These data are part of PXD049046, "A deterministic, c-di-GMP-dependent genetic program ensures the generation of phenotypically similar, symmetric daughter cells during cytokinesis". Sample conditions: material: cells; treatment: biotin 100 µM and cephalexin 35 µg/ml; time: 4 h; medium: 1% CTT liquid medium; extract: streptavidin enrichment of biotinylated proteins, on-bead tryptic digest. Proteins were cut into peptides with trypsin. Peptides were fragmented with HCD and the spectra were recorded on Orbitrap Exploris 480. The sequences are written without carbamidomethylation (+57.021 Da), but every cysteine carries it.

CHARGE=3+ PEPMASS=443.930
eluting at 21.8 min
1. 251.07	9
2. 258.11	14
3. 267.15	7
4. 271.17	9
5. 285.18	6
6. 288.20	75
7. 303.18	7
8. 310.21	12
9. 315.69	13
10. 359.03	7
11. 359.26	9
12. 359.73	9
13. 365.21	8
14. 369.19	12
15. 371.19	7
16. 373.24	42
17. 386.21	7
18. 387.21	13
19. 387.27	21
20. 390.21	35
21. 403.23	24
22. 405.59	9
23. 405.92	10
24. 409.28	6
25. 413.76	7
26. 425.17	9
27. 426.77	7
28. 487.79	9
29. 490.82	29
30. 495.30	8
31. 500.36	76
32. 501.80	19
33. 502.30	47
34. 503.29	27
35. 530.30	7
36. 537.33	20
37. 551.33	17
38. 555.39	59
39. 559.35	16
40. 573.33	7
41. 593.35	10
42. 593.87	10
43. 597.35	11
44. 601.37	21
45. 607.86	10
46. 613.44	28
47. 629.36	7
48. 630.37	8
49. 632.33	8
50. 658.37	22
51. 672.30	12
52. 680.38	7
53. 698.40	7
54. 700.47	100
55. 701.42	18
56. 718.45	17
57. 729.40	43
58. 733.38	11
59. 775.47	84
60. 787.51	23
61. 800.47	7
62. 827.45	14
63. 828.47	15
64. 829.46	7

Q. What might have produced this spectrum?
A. ALRPGYAVVDLR
Chance of being right: 0.90

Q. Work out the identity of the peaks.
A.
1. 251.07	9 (n/a)
2. 258.11	14 (n/a)
3. 267.15	7 (n/a)
4. 271.17	9 (y(2)-NH3)
5. 285.18	6 (n/a)
6. 288.20	75 (y(2))
7. 303.18	7 (n/a)
8. 310.21	12 (n/a)
9. 315.69	13 (n/a)
10. 359.03	7 (n/a)
11. 359.26	9 (n/a)
12. 359.73	9 (n/a)
13. 365.21	8 (b(7)++)
14. 369.19	12 (n/a)
15. 371.19	7 (n/a)
16. 373.24	42 (n/a)
17. 386.21	7 (n/a)
18. 387.21	13 (n/a)
19. 387.27	21 (n/a)
20. 390.21	35 (n/a)
21. 403.23	24 (y(3))
22. 405.59	9 (n/a)
23. 405.92	10 (n/a)
24. 409.28	6 (n/a)
25. 413.76	7 (n/a)
26. 425.17	9 (n/a)
27. 426.77	7 (n/a)
28. 487.79	9 (n/a)
29. 490.82	29 (n/a)
30. 495.30	8 (b(5))
31. 500.36	76 (n/a)
32. 501.80	19 (n/a)
33. 502.30	47 (y(4))
34. 503.29	27 (n/a)
35. 530.30	7 (n/a)
36. 537.33	20 (n/a)
37. 551.33	17 (n/a)
38. 555.39	59 (n/a)
39. 559.35	16 (n/a)
40. 573.33	7 (y(10)++)
41. 593.35	10 (n/a)
42. 593.87	10 (n/a)
43. 597.35	11 (n/a)
44. 601.37	21 (y(5))
45. 607.86	10 (n/a)
46. 613.44	28 (n/a)
47. 629.36	7 (n/a)
48. 630.37	8 (a(6))
49. 632.33	8 (n/a)
50. 658.37	22 (b(6))
51. 672.30	12 (n/a)
52. 680.38	7 (n/a)
53. 698.40	7 (n/a)
54. 700.47	100 (n/a)
55. 701.42	18 (n/a)
56. 718.45	17 (n/a)
57. 729.40	43 (b(7))
58. 733.38	11 (n/a)
59. 775.47	84 (n/a)
60. 787.51	23 (n/a)
61. 800.47	7 (n/a)
62. 827.45	14 (n/a)
63. 828.47	15 (b(8))
64. 829.46	7 (n/a)

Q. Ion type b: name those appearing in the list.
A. b5, b6, b7 and b8.